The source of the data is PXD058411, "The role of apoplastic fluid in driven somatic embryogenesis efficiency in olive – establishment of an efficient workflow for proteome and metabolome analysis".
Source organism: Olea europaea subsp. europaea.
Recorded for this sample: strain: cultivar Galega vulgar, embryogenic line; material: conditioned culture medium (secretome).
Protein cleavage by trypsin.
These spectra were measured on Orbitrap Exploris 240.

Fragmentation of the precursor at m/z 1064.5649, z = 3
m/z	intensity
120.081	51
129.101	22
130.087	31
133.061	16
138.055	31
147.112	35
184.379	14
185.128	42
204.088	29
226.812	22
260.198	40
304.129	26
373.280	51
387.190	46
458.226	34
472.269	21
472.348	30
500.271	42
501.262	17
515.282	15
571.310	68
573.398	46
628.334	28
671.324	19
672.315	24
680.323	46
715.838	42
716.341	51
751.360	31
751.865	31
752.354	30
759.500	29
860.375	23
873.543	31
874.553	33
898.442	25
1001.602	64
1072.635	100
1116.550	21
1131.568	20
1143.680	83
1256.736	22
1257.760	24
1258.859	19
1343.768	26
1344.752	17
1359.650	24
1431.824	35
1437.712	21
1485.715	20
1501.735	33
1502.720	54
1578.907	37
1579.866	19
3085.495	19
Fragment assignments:
imm. F	120.081
y1-H2O	129.101
y1-NH3	130.087
y1	147.112
b2	185.128
y2	260.198
y3	373.280
b4	387.190
y4	472.348
b5	500.271
b6	571.310
y5	573.398
b7	628.334
y7	759.500
y8	873.543
y8 iso1	874.553
b11-H2O	898.442
y9	1001.602
y10	1072.635
b13	1116.550
y11	1143.680
y12	1256.736
y13	1343.768
b15	1359.650
b17	1501.735
What it could be:
* ALSDLAGGGSSLSNEAAIFSSLAAQNSVTVLLK, very high
Modifications: none
Error: +0.2 ppm
Cleavages seen: 20 of 32
Neutral mass: 3190.673 Da